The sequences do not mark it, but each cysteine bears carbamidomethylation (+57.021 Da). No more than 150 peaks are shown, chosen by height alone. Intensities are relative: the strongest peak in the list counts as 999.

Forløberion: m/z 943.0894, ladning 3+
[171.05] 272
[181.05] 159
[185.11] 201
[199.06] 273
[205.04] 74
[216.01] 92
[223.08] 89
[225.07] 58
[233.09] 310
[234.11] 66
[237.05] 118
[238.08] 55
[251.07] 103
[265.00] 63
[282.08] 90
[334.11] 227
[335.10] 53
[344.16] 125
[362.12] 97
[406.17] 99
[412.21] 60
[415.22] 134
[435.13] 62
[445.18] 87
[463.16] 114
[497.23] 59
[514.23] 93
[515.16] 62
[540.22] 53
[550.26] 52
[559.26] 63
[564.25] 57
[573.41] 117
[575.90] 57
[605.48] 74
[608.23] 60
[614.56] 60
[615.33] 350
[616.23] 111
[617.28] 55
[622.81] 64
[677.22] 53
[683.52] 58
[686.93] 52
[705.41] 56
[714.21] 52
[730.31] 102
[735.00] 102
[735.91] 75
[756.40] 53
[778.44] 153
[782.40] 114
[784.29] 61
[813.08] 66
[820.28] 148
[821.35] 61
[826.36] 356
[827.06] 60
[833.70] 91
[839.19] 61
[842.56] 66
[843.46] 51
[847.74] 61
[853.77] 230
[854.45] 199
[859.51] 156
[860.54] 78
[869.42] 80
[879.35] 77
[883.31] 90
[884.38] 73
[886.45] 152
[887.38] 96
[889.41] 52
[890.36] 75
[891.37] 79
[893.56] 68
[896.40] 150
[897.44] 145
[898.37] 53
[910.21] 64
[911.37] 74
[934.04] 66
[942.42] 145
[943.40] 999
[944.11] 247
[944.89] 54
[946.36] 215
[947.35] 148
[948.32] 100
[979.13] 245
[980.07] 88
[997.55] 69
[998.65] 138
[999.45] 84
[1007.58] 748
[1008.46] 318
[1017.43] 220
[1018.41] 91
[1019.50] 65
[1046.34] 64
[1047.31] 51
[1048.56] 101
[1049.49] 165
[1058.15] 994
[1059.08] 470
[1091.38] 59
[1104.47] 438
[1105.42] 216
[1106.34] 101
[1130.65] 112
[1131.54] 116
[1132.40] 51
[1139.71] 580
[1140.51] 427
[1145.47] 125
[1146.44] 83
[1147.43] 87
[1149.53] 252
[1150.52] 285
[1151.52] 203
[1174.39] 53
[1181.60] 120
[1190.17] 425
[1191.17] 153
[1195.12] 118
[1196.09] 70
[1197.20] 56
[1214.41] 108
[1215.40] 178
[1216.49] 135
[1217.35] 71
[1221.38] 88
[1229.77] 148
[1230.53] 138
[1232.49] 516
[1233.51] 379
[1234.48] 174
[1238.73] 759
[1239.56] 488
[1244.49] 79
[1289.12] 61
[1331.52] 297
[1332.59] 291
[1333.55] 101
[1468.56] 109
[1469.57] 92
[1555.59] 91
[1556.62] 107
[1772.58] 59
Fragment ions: [(185.11, "y1+ +R[+10.0083]"), (415.22, "y3+ +TE"), (514.23, "y4+ +V"), (615.33, "y5+ +T"), (730.31, "y6+ +D"), (859.51, "y7+ +E"), (946.36, "y8+ +S"), (1017.43, "y9+ +A"), (1104.47, "y10+ +S"), (1232.49, "y11+ +Q"), (1331.52, "y12+ +V"), (1468.56, "y13+ +H"), (735.00, "y13++"), (1555.59, "y14+ +S"), (778.44, "y14++"), (886.45, "y16++ +SE"), (979.13, "y18++ +GQ"), (1007.58, "y19++ +G"), (1058.15, "y20++ +T"), (1139.71, "y21++ +Y"), (1190.17, "y22++ +T"), (1238.73, "y23++ +P"), (826.36, "y23+++"), (1289.12, "y24++ +T"), (251.07, "b2+ +YS"), (550.26, "b5+ +TPT"), (497.23, "y4-NH3+"), (1215.40, "y11-NH3+"), (1130.65, "y21-H2O++"), (233.09, "b2-H2O+"), (334.11, "b3-H2O+"), (223.08, "a2+"), (616.23, "y5+ isotope"), (860.54, "y7+ isotope"), (947.35, "y8+ isotope"), (1018.41, "y9+ isotope"), (1105.42, "y10+ isotope"), (1216.49, "y11-NH3+ isotope"), (1233.51, "y11+ isotope"), (1469.57, "y13+ isotope"), (1556.62, "y14+ isotope")]
Candidate peptides:
- YSTPTYTGGQSESHVQSASEDTVTER[+10.0083] (confidence 0.99)
Modified residues: a heavy SILAC label on R26
Matched intensity: 44%
Bond coverage: 21 of 25
Taxon: Homo sapiens
Residues the ladder does not order: Y1-S2, G9-Q10, S11-E12, T24-E25

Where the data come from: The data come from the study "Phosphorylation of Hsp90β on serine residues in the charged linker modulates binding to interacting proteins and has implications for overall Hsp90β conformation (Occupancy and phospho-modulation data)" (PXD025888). The sample was obtained from Homo sapiens. Instrument | Orbitrap Fusion. Low-resolution MS/MS; allow 0.5 m/z on fragment masses.